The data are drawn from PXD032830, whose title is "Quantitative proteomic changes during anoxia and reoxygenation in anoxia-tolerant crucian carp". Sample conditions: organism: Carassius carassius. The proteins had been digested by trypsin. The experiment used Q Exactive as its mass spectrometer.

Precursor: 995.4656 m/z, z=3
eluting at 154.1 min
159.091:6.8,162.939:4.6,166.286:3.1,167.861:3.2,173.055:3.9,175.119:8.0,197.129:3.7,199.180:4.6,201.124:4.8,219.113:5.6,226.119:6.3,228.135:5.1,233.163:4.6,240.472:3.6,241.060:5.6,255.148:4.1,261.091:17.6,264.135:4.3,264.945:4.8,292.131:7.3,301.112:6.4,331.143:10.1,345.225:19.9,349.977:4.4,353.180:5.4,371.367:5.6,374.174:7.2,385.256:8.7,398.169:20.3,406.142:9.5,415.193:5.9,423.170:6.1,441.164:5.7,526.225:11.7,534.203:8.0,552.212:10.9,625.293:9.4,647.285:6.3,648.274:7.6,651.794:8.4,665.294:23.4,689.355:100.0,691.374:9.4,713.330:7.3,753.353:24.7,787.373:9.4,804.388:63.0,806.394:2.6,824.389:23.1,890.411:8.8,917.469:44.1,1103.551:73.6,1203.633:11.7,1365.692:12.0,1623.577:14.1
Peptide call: QYMELPQGDQVQAMYVWIDGTGEGLR
ID confidence: high
Other contenders: none close
Modified residues: none
Precursor mass error: -3.2 ppm
Cleavages seen: 12 of 25
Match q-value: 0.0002
Observed mass: 2983.375 Da
Order not fixed by the main ion series: Q1-Y2, P6-Q7, G8-M14, Y15-V16, G20-E23, G24-L25
Peak identities: 159.091 [imm. W], 173.055 [int. GD], 175.119 [y1], 226.119 [int. PQ], 228.135 [int. QV], 261.091 [int. ME], 264.135 [a2], 292.131 [b2], 301.112 [int. QGD], 331.143 [int. QAM], 345.225 [y3], 374.174 [int. MEL], 398.169 [int. PQGD], 406.142 [b3-NH3], 423.170 [b3], 526.225 [int. PQGDQ], 534.203 [b4-H2O], 552.212 [b4], 625.293 [int. PQGDQV], 647.285 [b5-H2O], 648.274 [b5-NH3], 665.294 [b5], 689.355 [y7], 804.388 [y8], 890.411 [b7], 917.469 [y9], 1103.551 [y10], 1365.692 [y12]